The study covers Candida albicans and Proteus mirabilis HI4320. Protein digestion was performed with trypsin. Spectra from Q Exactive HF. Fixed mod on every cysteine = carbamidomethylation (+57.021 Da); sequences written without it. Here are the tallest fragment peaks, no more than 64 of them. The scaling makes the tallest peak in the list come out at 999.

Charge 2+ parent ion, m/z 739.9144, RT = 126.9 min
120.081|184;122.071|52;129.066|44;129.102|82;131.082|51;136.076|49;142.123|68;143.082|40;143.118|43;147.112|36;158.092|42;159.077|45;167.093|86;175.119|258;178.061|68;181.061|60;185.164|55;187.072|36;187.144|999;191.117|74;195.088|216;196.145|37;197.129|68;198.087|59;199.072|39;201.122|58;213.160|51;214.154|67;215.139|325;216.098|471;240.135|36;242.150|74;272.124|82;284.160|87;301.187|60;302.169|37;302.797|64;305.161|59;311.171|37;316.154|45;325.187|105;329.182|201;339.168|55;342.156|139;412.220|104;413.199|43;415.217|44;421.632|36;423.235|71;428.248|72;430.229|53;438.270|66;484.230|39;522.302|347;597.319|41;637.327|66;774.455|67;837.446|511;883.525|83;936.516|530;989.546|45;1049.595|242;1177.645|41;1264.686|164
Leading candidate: TISQLVVTDVTFR
ID confidence: almost certain, 99%
Formula: C66H111N17O21; Monoisotopic mass: 1477.8140 Da; Intensity explained: 72%; Bond coverage: 9 of 12; From protein: dTTP/UTP pyrophosphatase (PMI3634, B4EX33); Taxon: Proteus mirabilis; Residues whose order the peaks leave open: T1-I2, V7-T8, T11-F12
Assigned peaks: 120.081 [imm. F], 158.092 [y1-NH3], 175.119 [y1], 185.164 [LV-CO internal], 187.144 [a2], 197.129 [b2-H2O], 198.087 [SQ-H2O internal], 201.122 [IS internal], 213.160 [LV internal], 214.154 [QL-CO internal], 215.139 [b2], 216.098 [SQ internal], 242.150 [QL internal], 284.160 [b3-H2O], 302.169 [b3], 305.161 [y2-NH3], 311.171 [ISQ-H2O internal], 329.182 [ISQ internal], 412.220 [b4-H2O], 413.199 [b4-NH3], 415.217 [VVTD internal], 423.235 [y3], 428.248 [SQLV internal], 430.229 [b4], 522.302 [y4], 637.327 [y5], 837.446 [y7], 936.516 [y8], 1049.595 [y9], 1177.645 [y10], 1264.686 [y11]